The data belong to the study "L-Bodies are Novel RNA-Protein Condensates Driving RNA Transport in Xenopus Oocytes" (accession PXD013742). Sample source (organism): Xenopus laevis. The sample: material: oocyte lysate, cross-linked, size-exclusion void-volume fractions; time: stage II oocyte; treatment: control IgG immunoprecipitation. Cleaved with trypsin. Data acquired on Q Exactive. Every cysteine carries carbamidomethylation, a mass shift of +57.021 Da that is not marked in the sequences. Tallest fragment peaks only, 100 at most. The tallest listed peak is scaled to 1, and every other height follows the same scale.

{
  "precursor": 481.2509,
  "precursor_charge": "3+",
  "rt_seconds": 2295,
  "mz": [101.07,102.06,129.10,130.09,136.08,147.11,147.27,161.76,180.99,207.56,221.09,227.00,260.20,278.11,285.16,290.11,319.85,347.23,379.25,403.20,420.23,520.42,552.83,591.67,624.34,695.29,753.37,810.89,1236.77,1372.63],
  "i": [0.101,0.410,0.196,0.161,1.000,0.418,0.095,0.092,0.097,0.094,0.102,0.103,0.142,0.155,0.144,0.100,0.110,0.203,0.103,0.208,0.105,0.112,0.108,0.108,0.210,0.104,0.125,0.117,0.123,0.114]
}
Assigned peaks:
147.11  y1
260.20  y2
347.23  y3
624.34  y5
753.37  y6
285.16  b3
129.10  y1-H2O
130.09  y1-NH3
221.09  int(GY)
278.11  int(NY)
101.07  imm(Q)
102.06  imm(E)
136.08  imm(Y)
Leading candidate: LNGYQLENYSLK
Confidence in the match: very high, 99%
PTMs: none
Calculated monoisotopic mass: 1440.7249 Da
Error: +4.1 ppm
Explained intensity: 64%
Bond coverage: 6 of 11
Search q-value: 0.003